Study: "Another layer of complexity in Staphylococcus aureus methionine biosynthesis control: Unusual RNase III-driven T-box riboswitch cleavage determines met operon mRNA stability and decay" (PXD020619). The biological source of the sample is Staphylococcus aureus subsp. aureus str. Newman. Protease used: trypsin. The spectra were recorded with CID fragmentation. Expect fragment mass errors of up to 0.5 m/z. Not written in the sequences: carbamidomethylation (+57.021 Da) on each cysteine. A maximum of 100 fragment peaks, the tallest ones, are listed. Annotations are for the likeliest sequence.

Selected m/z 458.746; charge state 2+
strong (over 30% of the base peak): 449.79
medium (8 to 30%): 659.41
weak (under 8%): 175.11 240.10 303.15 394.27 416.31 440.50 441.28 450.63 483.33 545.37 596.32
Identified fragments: 175.11 -> y1, 303.15 -> y2, 416.31 -> y3, 545.37 -> y4, 659.41 -> y5, 394.27 -> y6++, 240.10 -> b2-H2O, 483.33 -> b4-H2O, 596.32 -> b5-H2O, 449.79 -> precursor-H2O++
Candidate: EKNEIQR (very high)
Modifications: none | Elemental formula: C37H65N13O14 | Calculated monoisotopic mass: 915.4774 Da | Protein: Uncharacterized protein (NWMN_0651, A0A0H3K7G8) | Residues: 126-132 | Taxon: Staphylococcus aureus | Measured neutral mass: 915.477 Da | Order not shown by the fragments: none